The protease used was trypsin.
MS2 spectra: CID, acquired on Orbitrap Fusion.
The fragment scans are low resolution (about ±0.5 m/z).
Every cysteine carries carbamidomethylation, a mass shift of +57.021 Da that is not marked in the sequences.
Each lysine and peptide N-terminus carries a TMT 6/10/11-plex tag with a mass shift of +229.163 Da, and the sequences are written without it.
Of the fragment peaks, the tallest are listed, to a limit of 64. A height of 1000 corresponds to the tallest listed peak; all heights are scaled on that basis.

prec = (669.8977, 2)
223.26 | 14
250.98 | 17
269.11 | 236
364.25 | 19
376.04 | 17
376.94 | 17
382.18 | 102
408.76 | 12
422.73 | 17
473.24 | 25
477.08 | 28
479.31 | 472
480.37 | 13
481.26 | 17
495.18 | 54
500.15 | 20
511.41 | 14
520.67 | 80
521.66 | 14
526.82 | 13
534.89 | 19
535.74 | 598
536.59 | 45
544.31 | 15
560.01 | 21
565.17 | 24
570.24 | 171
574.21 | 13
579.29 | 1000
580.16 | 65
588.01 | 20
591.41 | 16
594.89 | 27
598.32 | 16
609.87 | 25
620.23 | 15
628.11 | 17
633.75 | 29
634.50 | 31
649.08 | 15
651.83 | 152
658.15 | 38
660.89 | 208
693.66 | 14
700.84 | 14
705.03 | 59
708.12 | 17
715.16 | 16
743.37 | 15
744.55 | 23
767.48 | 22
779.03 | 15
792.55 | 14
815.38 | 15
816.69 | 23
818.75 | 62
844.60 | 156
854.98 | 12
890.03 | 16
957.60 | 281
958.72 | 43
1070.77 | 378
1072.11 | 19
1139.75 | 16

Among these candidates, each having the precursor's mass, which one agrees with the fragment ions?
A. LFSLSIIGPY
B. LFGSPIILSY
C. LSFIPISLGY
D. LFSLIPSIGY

B, that is, LFGSPIILSY. Counting the matched b and y ions gives 1 for A, 9 for B, 1 for C and 2 for D.

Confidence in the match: 99%
Fragment matches: 269.11 -> y2 | 382.18 -> y3 | 473.24 -> b2-NH3 | 495.18 -> y4 | 634.50 -> b4 | 660.89 -> prec-H2O²⁺ | 844.60 -> b6 | 957.60 -> b7 | 958.72 -> b7 M+1 | 1070.77 -> b8